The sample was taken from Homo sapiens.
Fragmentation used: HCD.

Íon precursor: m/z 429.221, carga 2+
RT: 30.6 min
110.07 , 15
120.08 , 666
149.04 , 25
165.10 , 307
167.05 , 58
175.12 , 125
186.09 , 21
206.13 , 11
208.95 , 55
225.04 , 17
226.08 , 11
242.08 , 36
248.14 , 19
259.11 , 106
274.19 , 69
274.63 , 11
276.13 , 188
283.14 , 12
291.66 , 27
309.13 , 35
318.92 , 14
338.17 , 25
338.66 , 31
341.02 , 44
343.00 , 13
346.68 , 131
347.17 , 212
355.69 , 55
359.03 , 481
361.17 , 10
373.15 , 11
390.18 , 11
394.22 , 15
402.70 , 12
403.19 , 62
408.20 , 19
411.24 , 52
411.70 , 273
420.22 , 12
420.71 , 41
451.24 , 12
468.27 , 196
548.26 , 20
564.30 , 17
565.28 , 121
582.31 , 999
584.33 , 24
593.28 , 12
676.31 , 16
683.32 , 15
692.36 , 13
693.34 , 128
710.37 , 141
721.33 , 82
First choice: FQNGHVR - 0.99
Mods: none | Molecular formula: C37H56N14O10 | Monoisotopic mass: 856.4304 Da | From protein: Tryptophan 2,3-dioxygenase (TDO2, P48775) | Protein positions: 97-103 | Neutral mass: 856.427 Da | Order taken from the database: none
Fragment assignments:
- 110.07: H immonium
- 120.08: F immonium
- 175.12: y1
- 248.14: a2
- 259.11: b2-NH3
- 274.19: y2
- 276.13: b2
- 283.14: y5-NH3++
- 291.66: y5++
- 309.13: internal NGH
- 347.17: y6-NH3++
- 355.69: y6++
- 373.15: b3-NH3
- 390.18: b3
- 394.22: y3-NH3
- 408.20: internal NGHV
- 411.24: y3
- 420.22: precursor-H2O++
- 420.71: precursor-NH3++
- 451.24: y4-NH3
- 468.27: y4
- 565.28: y5-NH3
- 582.31: y5
- 683.32: b6
- 693.34: y6-NH3
- 710.37: y6